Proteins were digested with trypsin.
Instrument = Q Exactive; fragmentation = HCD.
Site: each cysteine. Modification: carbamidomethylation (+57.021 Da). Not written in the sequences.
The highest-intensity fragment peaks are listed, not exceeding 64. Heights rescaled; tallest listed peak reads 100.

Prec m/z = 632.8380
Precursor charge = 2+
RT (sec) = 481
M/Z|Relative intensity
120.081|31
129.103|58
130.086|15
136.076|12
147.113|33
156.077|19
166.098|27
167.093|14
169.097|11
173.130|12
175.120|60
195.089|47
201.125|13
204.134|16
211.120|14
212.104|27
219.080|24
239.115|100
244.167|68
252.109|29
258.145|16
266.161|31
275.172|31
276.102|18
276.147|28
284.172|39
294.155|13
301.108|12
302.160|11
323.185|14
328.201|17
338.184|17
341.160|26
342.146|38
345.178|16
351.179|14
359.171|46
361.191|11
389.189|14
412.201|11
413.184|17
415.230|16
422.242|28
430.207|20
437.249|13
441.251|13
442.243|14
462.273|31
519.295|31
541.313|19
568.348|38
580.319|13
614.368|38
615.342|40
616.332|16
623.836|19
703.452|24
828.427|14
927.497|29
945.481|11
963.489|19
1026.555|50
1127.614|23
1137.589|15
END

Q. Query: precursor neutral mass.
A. Take the m/z, subtract 1.00728, multiply what remains by 2, and you get 1263.661 Da.

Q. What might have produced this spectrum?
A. HTVVTGEVSAHK (very strong)

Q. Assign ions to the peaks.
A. [(129.103, "y_1-H2O"), (130.086, "y_1-NH3"), (147.113, "y_1"), (211.120, "a_2"), (239.115, "b_2"), (258.145, "VTG internal"), (266.161, "y_2-H2O"), (284.172, "y_2"), (338.184, "b_3"), (437.249, "b_4"), (442.243, "y_4"), (541.313, "y_5"), (623.836, "precursor-H2O++"), (828.427, "y_8"), (927.497, "y_9"), (963.489, "b_10-H2O"), (1026.555, "y_10"), (1127.614, "y_11")]

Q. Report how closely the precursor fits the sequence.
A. The mass error is +3.4 ppm, as the calculated m/z is 632.8359.

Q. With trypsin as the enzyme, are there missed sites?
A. None.